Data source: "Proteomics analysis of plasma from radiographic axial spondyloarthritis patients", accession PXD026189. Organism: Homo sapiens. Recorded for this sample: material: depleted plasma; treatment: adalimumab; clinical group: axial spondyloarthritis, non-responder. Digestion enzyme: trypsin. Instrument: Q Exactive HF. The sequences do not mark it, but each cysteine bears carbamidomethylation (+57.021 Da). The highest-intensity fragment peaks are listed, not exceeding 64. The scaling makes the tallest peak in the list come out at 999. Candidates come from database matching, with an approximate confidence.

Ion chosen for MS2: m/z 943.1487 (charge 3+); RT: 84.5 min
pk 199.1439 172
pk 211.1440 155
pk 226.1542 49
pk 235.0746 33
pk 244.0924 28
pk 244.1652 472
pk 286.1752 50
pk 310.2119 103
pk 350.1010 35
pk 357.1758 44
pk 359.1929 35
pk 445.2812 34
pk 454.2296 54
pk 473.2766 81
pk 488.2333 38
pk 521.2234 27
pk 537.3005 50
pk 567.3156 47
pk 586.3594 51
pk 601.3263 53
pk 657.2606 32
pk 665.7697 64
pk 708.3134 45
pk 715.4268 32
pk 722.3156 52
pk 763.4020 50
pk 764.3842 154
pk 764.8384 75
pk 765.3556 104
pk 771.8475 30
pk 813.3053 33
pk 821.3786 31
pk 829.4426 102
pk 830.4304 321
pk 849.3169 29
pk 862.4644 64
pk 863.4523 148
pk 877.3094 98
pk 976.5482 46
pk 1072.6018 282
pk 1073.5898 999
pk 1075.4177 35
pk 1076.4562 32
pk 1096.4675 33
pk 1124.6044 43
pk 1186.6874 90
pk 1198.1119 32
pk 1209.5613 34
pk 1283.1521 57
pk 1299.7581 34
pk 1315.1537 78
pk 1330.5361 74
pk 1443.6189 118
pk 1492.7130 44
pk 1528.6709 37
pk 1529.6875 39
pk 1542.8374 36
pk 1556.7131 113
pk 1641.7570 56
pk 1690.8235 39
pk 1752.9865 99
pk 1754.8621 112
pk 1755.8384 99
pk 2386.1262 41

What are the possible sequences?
{"VVSM[Oxidation]DENFHPLNELIPLVYIQ[Deamidated]DPK": "98%"}

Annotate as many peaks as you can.
* 1073.59 = y9
* 244.17 = y2
* 199.14 = b2
* 211.14 = PL internal
* 764.38 = y6
* 863.45 = y7
* 1754.86 = b15
* 310.21 = PLV internal
* 1752.99 = y15
* 1186.69 = y10
* 473.28 = PLVY internal
* 1315.15 = y22++
* 764.84 = b13++
* 1283.15 = y22-CH4SO++
* 1641.76 = b14
* 454.23 = PLNE internal
* 601.33 = y5
* 586.36 = PLVYI internal
* 537.30 = y9++
* 286.18 = b3
* 763.40 = y13-NH3++
* 226.15 = y2-H2O
* 567.32 = PLNEL internal
* 976.55 = y8
* 357.18 = LNE internal
* 488.23 = y4
* 1528.67 = b13
* 1542.84 = y13
* 350.10 = SM[Oxidation]D internal
* 359.19 = y3
* 1299.76 = y11
* 235.07 = SM[Oxidation] internal
* 1198.11 = y20++
* 821.38 = b14++
* 244.09 = EN internal
* 521.22 = YIQ[Deamidated]D internal